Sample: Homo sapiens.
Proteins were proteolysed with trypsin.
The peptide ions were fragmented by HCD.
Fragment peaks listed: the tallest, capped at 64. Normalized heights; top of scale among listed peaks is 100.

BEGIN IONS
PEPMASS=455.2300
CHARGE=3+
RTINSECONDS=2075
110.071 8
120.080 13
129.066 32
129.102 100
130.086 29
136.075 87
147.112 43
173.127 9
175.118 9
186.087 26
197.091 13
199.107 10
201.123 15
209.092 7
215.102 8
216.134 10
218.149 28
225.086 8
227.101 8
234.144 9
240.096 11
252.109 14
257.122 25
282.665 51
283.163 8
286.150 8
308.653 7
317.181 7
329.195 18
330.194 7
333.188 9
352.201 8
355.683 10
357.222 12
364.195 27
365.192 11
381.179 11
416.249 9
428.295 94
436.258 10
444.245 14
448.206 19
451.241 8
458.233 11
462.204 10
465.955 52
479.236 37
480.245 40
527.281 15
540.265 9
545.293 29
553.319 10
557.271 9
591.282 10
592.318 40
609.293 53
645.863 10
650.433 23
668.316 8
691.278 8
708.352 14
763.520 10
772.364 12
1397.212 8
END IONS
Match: LNHNLYEVM(+15.99)SK
Confidence: good, 90%
Chemical formula: C59H94N16O19S | Calculated monoisotopic mass: 1362.6602 Da | Share of listed intensity explained: 44% | Backbone bonds with an ion: 8 of 10 | Protein: Bridging integrator 2 (BIN2, Q9UBW5) | Organism: Homo sapiens | Observed mass: 1362.668 Da
Ion assignments: y1 147.112 | y2 234.144 | y3 381.179 | y4 480.245 | y5 609.293 | b3 365.192 | b4 479.236 | b5 592.318 | y1-H2O 129.102 | y1-NH3 130.086 | y2-H2O 216.134 | y3-CH4SO 317.181 | y4-CH4SO 416.249 | y5-CH4SO 545.293 | y5-H2O 591.282 | y6-CH4SO 708.352 | b4-NH3 462.204 | a4 451.241 | immonium H 110.071 | immonium Y 136.075